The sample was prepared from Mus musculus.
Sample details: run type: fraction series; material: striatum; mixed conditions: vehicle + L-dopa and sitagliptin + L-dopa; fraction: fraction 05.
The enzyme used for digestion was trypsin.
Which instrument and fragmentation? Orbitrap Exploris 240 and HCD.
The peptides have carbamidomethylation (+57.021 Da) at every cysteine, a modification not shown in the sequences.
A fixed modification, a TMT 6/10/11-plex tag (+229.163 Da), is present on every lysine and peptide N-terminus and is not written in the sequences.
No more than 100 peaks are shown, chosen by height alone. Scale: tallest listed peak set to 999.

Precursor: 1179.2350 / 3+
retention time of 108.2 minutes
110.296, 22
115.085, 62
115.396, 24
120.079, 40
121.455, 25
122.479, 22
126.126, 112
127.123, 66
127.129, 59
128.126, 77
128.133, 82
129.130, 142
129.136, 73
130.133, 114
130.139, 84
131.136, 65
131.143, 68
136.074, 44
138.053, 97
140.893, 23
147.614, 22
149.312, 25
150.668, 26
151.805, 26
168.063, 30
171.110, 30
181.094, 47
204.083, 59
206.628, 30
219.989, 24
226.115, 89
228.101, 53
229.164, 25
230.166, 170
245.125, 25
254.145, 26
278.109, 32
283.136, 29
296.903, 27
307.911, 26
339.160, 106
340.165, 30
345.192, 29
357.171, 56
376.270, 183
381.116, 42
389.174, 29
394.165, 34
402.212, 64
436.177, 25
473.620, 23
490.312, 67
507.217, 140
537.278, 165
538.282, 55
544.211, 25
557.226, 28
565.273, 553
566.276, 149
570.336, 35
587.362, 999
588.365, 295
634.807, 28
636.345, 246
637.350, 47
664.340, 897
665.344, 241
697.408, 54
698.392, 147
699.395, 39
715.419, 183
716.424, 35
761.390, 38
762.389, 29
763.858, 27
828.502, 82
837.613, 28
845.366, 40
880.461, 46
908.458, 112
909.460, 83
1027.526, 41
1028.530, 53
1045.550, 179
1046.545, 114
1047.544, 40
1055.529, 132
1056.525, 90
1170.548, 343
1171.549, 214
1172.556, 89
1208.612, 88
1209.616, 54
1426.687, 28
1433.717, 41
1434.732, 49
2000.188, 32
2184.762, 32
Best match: DGYVPFFDPTGTIYNEGPQYGCIQPNK - almost certain
Mods: only the fixed ones
Mass error: -9.6 ppm
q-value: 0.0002
Species: Mus musculus
Stretches of unproven order: P9-G17, P18-Q19, G21-C22
Peaks accounted for:
imm. F: 120.079
reporter ion: 126.126
reporter ion: 127.123
reporter ion: 127.129
reporter ion: 128.126
reporter ion: 128.133
reporter ion: 129.130
reporter ion: 129.136
reporter ion: 130.133
reporter ion: 130.139
reporter ion: 131.136
reporter ion: 131.143
imm. Y: 136.074
internal-PQ: 226.115
whole tag: 230.166
internal-PF: 245.125
internal-YN: 278.109
internal-GPQ: 283.136
b1: 345.192
internal-PTGT: 357.171
y1: 376.270
internal-YGC: 381.116
internal-PQY: 389.174
b2: 402.212
y2: 490.312
internal-PFFD: 507.217
a3: 537.278
a3 isotope: 538.282
b3: 565.273
b3 isotope: 566.276
y3-NH3: 570.336
y3: 587.362
y3 isotope: 588.365
a4: 636.345
a4 isotope: 637.350
b4: 664.340
b4 isotope: 665.344
y4-H2O: 697.408
y4-NH3: 698.392
y4-NH3 isotope: 699.395
y4: 715.419
y4 isotope: 716.424
b5: 761.390
b5 isotope: 762.389
y5: 828.502
a6: 880.461
b6: 908.458
b6 isotope: 909.460
a7: 1027.526
y7-NH3: 1028.530
y7: 1045.550
y7 isotope: 1046.545
y7 2nd isotope: 1047.544
b7: 1055.529
b7 isotope: 1056.525
b8: 1170.548
b8 isotope: 1171.549
b8 2nd isotope: 1172.556
y8: 1208.612
y8 isotope: 1209.616
y10: 1433.717
y10 isotope: 1434.732